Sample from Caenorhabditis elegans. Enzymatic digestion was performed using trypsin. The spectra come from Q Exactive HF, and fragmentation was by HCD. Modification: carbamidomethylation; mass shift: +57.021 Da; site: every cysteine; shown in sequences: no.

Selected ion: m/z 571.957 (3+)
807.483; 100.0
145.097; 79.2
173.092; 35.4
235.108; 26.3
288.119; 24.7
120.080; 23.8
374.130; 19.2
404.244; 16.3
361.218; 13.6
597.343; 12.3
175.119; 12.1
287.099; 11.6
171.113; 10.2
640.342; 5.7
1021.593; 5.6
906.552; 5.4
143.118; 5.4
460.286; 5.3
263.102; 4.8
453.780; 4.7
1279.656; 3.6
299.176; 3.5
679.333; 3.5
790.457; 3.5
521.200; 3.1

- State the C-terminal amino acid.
  Residue: arginine (R).

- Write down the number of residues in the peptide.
  Its length is 16 residues.

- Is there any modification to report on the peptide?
  No, none.

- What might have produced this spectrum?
  TADFSGNDVPLHVSVR
Est. probability: 99%
Lower-ranked matches: none close

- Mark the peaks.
  - 120.080: F immonium
- 145.097: a2
- 173.092: b2
- 175.119: y1
- 235.108: FS internal
- 263.102: DF internal
- 287.099: GND internal
- 288.119: b3
- 299.176: y5^2
- 361.218: y3
- 374.130: SGND internal
- 404.244: y7^2
- 453.780: y8^2
- 460.286: y4
- 597.343: y5
- 640.342: y12^2
- 790.457: y7-17
- 807.483: y7
- 906.552: y8
- 1021.593: y9
- 1279.656: y12

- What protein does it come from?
  32 kDa beta-galactoside-binding lectin (lec-1, P36573), residues 48 to 63; number of other genes with the same peptide: 1.

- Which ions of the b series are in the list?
  b2 and b3.

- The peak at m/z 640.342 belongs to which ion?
  m/z 640.342 is labelled y12^2, which refers to the last 12 residues (SGNDVPLHVSVR), charge 2+.